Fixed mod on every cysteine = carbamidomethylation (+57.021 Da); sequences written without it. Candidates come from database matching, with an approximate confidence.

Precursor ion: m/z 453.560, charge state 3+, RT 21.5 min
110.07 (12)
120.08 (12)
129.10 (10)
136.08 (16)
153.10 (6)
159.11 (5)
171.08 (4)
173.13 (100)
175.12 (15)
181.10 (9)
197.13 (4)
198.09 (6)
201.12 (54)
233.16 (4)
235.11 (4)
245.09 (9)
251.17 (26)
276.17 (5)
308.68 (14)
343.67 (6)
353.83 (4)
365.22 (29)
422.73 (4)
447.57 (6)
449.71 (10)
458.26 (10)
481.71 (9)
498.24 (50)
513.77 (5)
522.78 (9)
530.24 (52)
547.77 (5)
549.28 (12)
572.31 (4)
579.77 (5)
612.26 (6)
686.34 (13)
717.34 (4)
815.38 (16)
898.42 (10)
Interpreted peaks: 110.07 -> immonium H, 173.13 -> a2, 175.12 -> y1, 197.13 -> internal-VP, 201.12 -> b2, 245.09 -> internal-PM(+15.99), 276.17 -> y2, 343.67 -> y5(2+), 353.83 -> y8(3+), 449.71 -> y7-CH4SO(2+), 481.71 -> y7(2+), 498.24 -> y8-CH4SO(2+), 530.24 -> y8(2+), 547.77 -> y9-CH4SO(2+), 549.28 -> y4, 579.77 -> y9(2+), 686.34 -> y5, 815.38 -> y6, 898.42 -> y7-CH4SO
Peptide call: SLVPM(+15.99)EHCITR
Chance of being right: 0.90
Runners-up: n/a
Molecular formula: C56H95N17O18S2
Calculated monoisotopic mass: 1357.6482 Da
Matched intensity: 67%
From protein: SPARC-like protein 1 (SPARCL1, Q14515)
Location: 619-629
Taxon: Homo sapiens
Neutral mass: 1357.658 Da

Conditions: The analysed material came from Homo sapiens. Fragmented using HCD.